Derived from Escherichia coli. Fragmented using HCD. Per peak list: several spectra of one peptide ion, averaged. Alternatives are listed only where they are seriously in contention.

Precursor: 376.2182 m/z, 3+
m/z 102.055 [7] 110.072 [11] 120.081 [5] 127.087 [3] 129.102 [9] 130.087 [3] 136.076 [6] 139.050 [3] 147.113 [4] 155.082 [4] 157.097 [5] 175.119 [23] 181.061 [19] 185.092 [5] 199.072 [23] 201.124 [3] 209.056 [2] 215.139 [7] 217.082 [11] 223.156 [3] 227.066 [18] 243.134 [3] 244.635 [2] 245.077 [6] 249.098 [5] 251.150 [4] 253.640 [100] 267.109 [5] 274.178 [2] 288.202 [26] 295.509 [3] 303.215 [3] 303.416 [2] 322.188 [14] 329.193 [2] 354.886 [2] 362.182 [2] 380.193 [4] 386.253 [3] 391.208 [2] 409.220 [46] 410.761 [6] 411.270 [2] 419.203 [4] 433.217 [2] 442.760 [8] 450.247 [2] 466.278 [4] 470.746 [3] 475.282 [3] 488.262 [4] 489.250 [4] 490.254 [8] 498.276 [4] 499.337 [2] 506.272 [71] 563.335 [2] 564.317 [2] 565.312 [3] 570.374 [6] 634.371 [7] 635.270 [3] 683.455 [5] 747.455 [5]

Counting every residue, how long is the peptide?
9 residues in total.

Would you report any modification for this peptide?
Yes, this peptide has oxidation on M7.

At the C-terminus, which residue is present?
R = arginine.

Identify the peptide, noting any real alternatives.
IEHLALM(+15.99)KR (almost certain, 99%)

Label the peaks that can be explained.
- 175.119: y1+
- 110.072: imm. H
- 442.760: y7++
- 102.055: imm. E
- 634.371: y5+
- 215.139: a2+
- 410.761: y7-CH4SO++
- 570.374: y5-CH4SO+
- 683.455: y6-CH4SO+
- 747.455: y6+
- 498.276: y8-H2O++
- 380.193: b3+
- 386.253: y3-CH4SO+
- 295.509: y7+++
- 243.134: b2+
- 303.215: y2+
- 411.270: y7-CH4SO++ isotope
- 563.335: y4+
- 362.182: b3-H2O+
- 354.886: prec-CH4SO+++
- 499.337: y4-CH4SO+
- 564.317: b5+
- 450.247: y3+